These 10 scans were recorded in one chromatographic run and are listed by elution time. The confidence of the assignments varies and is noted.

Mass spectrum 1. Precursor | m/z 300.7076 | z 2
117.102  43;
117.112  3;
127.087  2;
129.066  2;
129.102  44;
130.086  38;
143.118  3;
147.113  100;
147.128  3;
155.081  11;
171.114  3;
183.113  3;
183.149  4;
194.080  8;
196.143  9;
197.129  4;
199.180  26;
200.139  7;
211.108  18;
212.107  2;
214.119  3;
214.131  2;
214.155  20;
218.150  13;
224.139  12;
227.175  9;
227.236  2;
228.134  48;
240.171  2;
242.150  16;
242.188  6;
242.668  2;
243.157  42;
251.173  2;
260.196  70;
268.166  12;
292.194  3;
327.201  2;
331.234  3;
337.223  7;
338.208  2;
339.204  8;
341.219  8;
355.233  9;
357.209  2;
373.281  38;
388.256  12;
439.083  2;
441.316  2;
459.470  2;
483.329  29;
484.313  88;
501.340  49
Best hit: none found
Observed mass: 599.401 Da

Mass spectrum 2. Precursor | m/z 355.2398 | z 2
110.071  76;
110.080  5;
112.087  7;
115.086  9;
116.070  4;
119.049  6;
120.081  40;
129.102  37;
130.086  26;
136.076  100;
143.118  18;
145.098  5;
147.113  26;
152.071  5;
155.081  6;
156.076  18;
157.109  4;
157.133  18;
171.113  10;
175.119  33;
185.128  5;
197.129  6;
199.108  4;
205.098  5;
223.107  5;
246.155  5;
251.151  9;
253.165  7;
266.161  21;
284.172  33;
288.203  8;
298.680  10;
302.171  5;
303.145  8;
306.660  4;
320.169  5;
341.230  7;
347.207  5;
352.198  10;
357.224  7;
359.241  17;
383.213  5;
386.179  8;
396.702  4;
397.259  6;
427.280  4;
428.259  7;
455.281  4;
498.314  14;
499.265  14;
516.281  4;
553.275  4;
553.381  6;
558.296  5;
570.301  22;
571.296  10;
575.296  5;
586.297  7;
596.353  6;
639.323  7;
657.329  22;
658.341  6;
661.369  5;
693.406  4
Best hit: none found
Observed mass: 708.465 Da

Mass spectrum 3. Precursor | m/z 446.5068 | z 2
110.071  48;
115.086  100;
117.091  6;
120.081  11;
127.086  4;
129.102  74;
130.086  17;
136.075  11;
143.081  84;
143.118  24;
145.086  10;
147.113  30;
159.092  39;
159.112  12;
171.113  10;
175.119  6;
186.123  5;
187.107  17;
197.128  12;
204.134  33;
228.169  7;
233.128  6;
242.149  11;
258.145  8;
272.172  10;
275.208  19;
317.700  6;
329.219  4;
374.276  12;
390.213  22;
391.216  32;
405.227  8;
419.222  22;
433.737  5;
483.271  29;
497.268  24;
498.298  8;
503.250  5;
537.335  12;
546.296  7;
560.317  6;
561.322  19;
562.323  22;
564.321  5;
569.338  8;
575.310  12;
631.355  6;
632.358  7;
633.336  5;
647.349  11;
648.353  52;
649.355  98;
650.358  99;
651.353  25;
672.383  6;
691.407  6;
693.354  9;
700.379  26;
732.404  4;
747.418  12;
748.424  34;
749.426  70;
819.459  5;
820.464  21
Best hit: no reliable match
Observed mass: 890.999 Da

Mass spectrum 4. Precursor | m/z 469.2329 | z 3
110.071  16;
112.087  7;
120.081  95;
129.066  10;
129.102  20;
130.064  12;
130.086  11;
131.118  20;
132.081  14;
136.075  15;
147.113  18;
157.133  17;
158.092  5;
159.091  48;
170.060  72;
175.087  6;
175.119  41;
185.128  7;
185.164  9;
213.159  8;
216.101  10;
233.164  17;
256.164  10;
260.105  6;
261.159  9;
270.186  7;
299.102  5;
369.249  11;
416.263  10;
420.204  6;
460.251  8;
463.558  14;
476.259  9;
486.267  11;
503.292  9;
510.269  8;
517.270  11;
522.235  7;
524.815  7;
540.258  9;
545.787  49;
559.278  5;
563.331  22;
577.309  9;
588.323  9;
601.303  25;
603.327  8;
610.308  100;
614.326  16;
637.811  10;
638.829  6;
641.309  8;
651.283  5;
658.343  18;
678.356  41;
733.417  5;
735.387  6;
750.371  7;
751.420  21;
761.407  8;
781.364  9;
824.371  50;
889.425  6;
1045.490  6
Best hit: WEALRVESMER
Posterior probability: 95%
Runners-up: -
Theoretical neutral mass: 1404.6820 Da; Observed mass: 1404.677 Da
Annotation: 112.087 is immonium R-NH3 | 158.092 is y1-NH3 | 159.091 is immonium W | 175.119 is y1 | 463.558 is prec-NH3+++ | 510.269 is y8++ | 522.235 is y4 | 545.787 is y9++ | 601.303 is y10-H2O++ | 610.308 is y10++ | 651.283 is y5 | 889.425 is y7-NH3
Probable co-eluting peptide: RISEQFTAM[Oxidation]FR/3 at m/z 467.90, with 486.267 is b4 | 540.258 is y4 | 614.326 is b5 | 641.309 is y5

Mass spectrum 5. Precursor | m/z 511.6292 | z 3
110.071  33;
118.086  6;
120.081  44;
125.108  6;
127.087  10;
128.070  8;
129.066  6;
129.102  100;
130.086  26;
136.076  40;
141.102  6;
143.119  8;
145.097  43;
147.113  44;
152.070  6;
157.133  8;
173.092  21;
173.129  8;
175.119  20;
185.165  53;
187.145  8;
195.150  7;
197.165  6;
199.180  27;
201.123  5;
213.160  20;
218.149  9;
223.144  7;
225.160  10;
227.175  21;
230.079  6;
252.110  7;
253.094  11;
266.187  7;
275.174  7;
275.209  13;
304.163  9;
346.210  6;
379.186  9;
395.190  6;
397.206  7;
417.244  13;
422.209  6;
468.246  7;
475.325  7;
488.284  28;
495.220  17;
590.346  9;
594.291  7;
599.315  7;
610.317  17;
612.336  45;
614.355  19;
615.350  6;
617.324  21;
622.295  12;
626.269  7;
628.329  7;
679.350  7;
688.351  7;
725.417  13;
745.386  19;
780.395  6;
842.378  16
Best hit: not identified
Observed mass: 1531.866 Da

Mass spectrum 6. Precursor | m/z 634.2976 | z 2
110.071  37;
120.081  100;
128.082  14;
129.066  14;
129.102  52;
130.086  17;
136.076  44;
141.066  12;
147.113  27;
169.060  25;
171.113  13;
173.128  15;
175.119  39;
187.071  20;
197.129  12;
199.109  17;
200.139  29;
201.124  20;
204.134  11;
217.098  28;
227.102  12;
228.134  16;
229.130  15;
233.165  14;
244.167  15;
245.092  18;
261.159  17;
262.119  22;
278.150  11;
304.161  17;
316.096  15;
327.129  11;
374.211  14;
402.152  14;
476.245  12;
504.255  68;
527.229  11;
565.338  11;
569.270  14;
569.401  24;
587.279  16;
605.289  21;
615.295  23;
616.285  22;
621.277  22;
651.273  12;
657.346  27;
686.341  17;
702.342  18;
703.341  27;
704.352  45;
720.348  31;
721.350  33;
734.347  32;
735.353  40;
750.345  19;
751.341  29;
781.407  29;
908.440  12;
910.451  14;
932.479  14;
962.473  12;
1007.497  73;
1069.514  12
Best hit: no reliable match
Observed mass: 1266.581 Da

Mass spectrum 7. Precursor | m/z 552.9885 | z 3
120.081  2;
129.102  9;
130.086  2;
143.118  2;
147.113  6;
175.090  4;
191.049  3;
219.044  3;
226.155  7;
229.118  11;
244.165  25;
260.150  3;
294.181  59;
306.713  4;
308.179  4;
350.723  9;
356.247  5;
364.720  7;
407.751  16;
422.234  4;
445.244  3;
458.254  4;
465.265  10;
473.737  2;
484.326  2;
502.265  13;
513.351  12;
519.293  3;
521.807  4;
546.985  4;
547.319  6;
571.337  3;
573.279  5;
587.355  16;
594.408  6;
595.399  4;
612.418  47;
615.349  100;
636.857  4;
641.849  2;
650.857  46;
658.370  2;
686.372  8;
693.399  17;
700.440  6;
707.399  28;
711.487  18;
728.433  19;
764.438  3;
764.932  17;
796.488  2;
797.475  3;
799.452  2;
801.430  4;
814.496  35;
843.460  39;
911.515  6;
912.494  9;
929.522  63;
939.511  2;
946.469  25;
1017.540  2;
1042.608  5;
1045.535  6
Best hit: no confident match
Observed mass: 1655.944 Da

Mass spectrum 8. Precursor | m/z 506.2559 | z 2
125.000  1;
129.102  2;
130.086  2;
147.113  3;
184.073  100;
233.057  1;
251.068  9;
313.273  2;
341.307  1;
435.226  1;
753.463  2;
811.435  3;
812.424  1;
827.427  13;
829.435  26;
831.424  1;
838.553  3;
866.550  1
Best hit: unknown
Observed mass: 1010.497 Da

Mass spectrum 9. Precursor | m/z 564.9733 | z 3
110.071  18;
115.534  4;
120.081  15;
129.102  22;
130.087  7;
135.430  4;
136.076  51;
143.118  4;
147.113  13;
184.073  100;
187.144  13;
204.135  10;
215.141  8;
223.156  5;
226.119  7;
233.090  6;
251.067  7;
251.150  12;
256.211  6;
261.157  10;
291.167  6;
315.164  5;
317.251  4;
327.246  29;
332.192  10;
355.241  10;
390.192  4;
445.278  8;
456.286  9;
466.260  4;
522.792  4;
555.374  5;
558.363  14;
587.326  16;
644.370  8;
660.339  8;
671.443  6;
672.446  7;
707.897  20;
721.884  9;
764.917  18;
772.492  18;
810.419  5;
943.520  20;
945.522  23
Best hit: unassigned
Observed mass: 1691.898 Da

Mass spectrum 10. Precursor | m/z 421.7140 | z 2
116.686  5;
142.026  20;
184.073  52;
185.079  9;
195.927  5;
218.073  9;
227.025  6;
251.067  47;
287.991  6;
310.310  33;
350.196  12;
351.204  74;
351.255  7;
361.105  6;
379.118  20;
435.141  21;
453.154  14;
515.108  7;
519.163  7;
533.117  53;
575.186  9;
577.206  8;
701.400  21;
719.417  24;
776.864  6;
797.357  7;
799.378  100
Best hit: no confident match
Observed mass: 841.413 Da

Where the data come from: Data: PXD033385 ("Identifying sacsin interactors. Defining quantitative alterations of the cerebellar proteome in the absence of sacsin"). Species listed for the study: Homo sapiens and Mus musculus. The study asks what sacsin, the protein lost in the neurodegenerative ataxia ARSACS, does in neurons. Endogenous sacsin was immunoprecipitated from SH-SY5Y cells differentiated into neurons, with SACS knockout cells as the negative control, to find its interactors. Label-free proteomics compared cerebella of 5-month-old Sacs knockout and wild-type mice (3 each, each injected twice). Protease used: trypsin. Peptide fragmentation: HCD.